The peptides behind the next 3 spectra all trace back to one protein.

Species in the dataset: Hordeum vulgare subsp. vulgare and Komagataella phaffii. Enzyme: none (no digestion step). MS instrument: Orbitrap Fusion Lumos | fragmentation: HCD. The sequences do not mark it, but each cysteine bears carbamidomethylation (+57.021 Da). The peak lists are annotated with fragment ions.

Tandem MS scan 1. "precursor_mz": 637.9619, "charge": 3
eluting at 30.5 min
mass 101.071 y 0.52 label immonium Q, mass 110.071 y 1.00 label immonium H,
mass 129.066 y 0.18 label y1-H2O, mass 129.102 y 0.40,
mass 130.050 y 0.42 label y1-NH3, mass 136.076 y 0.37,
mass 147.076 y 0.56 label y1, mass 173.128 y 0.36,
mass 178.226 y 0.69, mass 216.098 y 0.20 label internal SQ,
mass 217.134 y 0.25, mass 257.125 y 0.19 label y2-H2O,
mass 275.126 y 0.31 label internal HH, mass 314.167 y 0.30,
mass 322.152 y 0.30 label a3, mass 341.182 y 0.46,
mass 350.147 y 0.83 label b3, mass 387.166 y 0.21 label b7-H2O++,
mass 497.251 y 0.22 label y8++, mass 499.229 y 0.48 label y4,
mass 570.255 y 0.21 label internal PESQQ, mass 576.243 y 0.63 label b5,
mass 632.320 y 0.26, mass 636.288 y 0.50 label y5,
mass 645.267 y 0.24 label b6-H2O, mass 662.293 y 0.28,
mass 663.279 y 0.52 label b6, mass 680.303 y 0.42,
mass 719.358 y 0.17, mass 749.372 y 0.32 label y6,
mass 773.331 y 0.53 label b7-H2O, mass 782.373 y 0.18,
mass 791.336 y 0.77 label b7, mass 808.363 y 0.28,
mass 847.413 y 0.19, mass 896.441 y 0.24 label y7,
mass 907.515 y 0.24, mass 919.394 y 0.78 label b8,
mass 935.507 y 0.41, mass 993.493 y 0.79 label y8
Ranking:
1. (-17.03)-QTHPESQQPFIHHSQQ (confidence 0.99)

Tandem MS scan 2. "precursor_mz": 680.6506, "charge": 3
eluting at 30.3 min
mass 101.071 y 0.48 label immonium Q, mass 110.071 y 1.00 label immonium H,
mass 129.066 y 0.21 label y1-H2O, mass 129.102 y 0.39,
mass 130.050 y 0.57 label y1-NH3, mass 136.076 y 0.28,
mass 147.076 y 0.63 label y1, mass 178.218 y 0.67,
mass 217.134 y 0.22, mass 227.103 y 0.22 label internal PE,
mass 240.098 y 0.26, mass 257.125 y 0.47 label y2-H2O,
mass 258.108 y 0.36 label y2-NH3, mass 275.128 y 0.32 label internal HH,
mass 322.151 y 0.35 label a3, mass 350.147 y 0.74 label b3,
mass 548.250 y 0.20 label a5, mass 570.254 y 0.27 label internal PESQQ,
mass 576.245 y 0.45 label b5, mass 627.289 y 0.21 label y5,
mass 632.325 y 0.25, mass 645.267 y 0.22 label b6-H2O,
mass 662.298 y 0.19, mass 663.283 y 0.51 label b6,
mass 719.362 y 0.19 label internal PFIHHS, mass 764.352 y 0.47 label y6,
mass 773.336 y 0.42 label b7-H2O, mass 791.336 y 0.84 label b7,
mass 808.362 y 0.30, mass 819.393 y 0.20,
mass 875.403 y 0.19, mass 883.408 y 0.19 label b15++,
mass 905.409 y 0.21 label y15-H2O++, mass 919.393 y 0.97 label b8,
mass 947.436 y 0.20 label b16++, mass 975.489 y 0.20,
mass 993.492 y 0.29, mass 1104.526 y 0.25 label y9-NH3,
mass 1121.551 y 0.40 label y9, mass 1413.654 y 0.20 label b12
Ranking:
1. (-17.03)-QTHPESQQPFIHHSQQQ (confidence 0.99)

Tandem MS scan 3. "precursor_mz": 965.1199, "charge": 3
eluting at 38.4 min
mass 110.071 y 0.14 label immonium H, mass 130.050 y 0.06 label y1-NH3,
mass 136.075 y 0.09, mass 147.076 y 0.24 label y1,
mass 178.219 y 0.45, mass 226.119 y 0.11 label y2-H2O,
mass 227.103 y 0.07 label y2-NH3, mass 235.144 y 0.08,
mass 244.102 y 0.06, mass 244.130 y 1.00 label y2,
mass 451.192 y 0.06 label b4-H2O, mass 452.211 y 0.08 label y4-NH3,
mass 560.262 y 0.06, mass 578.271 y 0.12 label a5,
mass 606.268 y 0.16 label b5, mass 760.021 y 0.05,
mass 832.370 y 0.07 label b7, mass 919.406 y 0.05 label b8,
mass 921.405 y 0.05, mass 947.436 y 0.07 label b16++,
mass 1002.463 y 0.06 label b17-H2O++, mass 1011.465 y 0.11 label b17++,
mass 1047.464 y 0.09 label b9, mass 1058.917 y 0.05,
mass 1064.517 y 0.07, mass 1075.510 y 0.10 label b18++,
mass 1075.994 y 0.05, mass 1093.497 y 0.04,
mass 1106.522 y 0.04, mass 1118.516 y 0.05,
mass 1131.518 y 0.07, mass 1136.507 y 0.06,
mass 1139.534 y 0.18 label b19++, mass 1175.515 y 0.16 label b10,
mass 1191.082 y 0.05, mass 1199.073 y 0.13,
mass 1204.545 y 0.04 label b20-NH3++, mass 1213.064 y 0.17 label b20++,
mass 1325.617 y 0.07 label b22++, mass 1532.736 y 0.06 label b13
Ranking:
1. (-17.03)-QQQTHPESQQPFIHHSQQQFPQPQ (confidence 0.99)

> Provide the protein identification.
Bifunctional inhibitor/plant lipid transfer protein/seed storage helical domain-containing protein (LOC123396758, A0A8I6WNF0, Hordeum vulgare).

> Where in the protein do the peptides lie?
QQQTHPESQQPFIHHSQQQFPQPQ (33-56), QTHPESQQPFIHHSQQ (35-50), QTHPESQQPFIHHSQQQ (35-51).

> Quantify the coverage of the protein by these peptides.
Together they cover 24 out of 343 residues (7%).